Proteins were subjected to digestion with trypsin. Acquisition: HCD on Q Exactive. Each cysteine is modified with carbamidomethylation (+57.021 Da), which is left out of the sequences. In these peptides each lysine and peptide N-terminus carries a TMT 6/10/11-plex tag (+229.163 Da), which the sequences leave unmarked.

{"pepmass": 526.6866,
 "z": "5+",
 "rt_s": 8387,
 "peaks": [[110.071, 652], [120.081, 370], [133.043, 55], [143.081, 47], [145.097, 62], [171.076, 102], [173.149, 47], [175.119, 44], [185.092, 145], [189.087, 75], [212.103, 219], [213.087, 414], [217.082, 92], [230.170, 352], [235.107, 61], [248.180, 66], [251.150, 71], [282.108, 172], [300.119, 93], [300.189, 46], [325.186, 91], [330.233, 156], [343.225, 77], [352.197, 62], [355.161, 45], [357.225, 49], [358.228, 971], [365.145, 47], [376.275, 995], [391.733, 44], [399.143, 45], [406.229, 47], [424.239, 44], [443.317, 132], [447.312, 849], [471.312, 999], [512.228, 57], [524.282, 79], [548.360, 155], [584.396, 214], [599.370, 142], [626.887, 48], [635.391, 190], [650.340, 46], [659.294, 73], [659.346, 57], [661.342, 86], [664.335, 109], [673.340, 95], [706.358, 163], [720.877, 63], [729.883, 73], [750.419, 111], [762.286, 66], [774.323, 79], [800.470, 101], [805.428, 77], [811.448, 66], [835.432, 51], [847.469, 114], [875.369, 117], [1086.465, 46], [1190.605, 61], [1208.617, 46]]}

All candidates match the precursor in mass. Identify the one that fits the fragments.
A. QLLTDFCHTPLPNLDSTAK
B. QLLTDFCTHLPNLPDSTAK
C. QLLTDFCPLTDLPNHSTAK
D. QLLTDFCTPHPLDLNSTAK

The answer is B, QLLTDFCTHLPNLPDSTAK. Matched b and y fragment ions: 10 for A, 15 for B, 8 for C and 9 for D.

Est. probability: 99%
Explained peaks: [(110.071, "H immonium"), (120.081, "F immonium"), (133.043, "C(cam) immonium"), (171.076, "internal ST-H2O"), (185.092, "internal PD-CO"), (189.087, "internal ST"), (212.103, "internal PN"), (213.087, "internal PD"), (217.082, "internal TD"), (230.170, "intact tag"), (251.150, "internal HL"), (282.108, "internal PDS-H2O"), (300.119, "internal PDS"), (325.186, "internal LPN"), (330.233, "a1+"), (352.197, "internal THL"), (358.228, "b1+"), (376.275, "y1+"), (399.143, "internal CTH"), (424.239, "y6++"), (443.317, "a2+"), (447.312, "y2+"), (471.312, "b2+"), (512.228, "internal CTHL"), (548.360, "y3+"), (584.396, "b3+"), (635.391, "y4+"), (664.335, "b9-H2O++"), (673.340, "b9++"), (720.877, "b10-H2O++"), (729.883, "b10++"), (750.419, "y5+"), (800.470, "b5+"), (835.432, "b12++"), (847.469, "y6+"), (1190.605, "b8-H2O+"), (1208.617, "b8+")]